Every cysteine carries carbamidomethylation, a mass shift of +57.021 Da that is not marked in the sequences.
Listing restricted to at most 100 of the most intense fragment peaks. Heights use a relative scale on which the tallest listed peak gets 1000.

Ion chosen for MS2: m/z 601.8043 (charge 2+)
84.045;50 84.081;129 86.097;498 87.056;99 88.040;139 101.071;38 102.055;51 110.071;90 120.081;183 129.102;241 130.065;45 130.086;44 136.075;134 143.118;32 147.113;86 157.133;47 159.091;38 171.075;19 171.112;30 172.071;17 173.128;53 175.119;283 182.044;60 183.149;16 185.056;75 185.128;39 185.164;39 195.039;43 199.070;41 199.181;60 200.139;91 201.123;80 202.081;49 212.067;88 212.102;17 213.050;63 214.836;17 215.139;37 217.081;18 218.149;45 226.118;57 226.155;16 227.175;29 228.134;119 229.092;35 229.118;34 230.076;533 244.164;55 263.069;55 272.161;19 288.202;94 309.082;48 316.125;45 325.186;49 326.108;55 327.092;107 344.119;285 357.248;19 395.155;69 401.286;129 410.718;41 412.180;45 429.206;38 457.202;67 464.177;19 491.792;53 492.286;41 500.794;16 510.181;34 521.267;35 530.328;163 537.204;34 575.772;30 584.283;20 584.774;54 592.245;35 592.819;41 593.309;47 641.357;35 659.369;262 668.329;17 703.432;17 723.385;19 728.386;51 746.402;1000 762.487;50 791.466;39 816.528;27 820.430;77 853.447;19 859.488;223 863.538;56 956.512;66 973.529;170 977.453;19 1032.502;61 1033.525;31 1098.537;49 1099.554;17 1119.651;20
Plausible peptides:
1. DNNLSEELIR: 99%
Theoretical neutral mass: 1201.5939 Da | Precursor error: +0.1 ppm | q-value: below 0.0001 | Order not shown by the fragments: D1-N2
Matched peaks: 175.12 (y(1) +R); 288.20 (y(2) +I); 401.29 (y(3) +L); 530.33 (y(4) +E); 659.37 (y(5) +E); 746.40 (y(6) +S); 859.49 (y(7) +L); 973.53 (y(8) +N); 230.08 (b(2) +DN); 344.12 (b(3) +N); 457.20 (b(4) +L); 641.36 (y(5)-H2O); 728.39 (y(6)-H2O); 212.07 (b(2)-H2O); 213.05 (b(2)-NH3); 326.11 (b(3)-H2O); 327.09 (b(3)-NH3); 88.04 (a(1)); 202.08 (a(2)); 316.13 (a(3)); 429.21 (a(4)); 173.13 (internal LS-CO); 199.07 (internal SE-H2O); 199.18 (internal LI-CO); 200.14 (internal NL-CO); 201.12 (internal LS); 217.08 (internal SE); 227.18 (internal LI); 228.13 (internal NL); 229.09 (internal NN); 84.05 (E-H2O immonium); 86.10 (L/I immonium); 87.06 (N immonium); 102.06 (E immonium)

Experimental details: The sample was prepared from Nasonia vitripennis. Protein digestion was performed with trypsin. Instrument for these spectra: Q Exactive HF.